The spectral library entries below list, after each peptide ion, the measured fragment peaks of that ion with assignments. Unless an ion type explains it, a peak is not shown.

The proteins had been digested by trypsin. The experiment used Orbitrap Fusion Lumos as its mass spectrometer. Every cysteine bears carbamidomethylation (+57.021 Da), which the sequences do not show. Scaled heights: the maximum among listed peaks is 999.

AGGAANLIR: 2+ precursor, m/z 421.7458
101.071  166 [a2]
129.066  344 [b2]
175.119  366 [y1]
186.087  569 [b3]
228.134  38 [int NL]
229.130  156 [a4]
257.125  119 [b4]
271.176  83 [y2-17]
288.203  181 [y2]
299.172  93 [int ANL]
384.261  37 [y3-17]
401.287  210 [y3]
498.304  129 [y4-17]
515.331  645 [y4]
569.341  81 [y5-17]
586.367  999 [y5]
657.404  254 [y6]
714.424  646 [y7]
754.419  48 [y8-17]
771.448  699 [y8]
Confidence: confident, 99%

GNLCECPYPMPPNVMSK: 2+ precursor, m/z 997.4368
172.072  95 [b2]
212.103  22 [int PN]
229.101  26 [int PM]
233.129  40 [int PY-28]
234.145  45 [y2]
257.161  22 [a3]
261.124  48 [int PY]
274.123  32 [int LC]
285.157  91 [b3]
290.081  82 [int CE]
309.157  72 [int PPN]
311.172  37 [int PNV]
358.177  26 [int PYP]
365.187  51 [y3]
408.225  142 [int PPNV]
421.156  62 [int CPY]
445.189  35 [b4]
450.112  71 [int CEC]
464.258  37 [y4]
489.221  21 [int PYPM]
539.266  114 [int PPNVM]
557.210  29 [b5-17]
574.234  22 [b5]
578.297  31 [y5]
626.296  41 [int PPNVMS]
636.319  34 [int PMPPNV]
675.350  125 [y6]
754.391  54 [y7-18]
755.386  93 [y7-17]
772.404  999 [y7]
903.443  33 [y8]
1000.498  159 [y9]
1260.611  40 [y11]
Confidence: confident, 99%